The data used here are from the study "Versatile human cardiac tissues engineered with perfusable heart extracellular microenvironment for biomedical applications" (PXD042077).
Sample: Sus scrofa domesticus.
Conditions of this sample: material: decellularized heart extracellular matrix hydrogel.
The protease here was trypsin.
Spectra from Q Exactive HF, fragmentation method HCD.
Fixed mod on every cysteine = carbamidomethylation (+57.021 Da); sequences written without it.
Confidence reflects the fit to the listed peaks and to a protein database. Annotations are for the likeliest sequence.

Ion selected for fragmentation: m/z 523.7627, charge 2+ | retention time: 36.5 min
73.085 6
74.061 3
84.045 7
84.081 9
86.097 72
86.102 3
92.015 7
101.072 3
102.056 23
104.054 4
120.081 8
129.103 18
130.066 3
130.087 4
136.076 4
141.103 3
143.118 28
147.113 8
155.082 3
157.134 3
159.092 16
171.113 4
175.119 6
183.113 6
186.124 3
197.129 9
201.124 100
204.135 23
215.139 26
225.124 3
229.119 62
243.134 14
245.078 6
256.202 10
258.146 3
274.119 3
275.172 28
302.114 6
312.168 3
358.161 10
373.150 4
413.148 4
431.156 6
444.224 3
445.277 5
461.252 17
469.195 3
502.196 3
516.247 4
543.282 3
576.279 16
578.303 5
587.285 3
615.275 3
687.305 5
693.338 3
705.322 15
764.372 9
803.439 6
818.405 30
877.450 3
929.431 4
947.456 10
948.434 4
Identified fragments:
147.113 y1+ +K
204.135 y2+ +G
275.172 y3+ +A
461.252 y4+ +W
576.279 y5+ +D
705.322 y6+ +E
818.405 y7+ +L
947.456 y8+ +E
229.119 b2+ +VE
129.103 y1-H2O+
130.087 y1-NH3+
186.124 y2-H2O+
258.146 y3-NH3+
444.224 y4-NH3+
687.305 y6-H2O+
929.431 y8-H2O+
201.124 a2+
215.139 EL-CO internal
225.124 EL-H2O internal
243.134 EL internal
245.078 ED internal
274.119 DW-CO internal
302.114 DW internal
358.161 LED internal
373.150 DWA internal
413.148 EDW-H2O internal
431.156 EDW internal
502.196 EDWA internal
84.045 imm. E-H2O
84.081 imm. K-NH3
86.097 imm. L/I
102.056 imm. E
159.092 imm. W
Possible identities:
  VELEDWAGK, probability 99%
Elemental formula: C47H71N11O16
Error: +2.7 ppm
Intensity explained: 77%
Bond coverage: 8 of 8
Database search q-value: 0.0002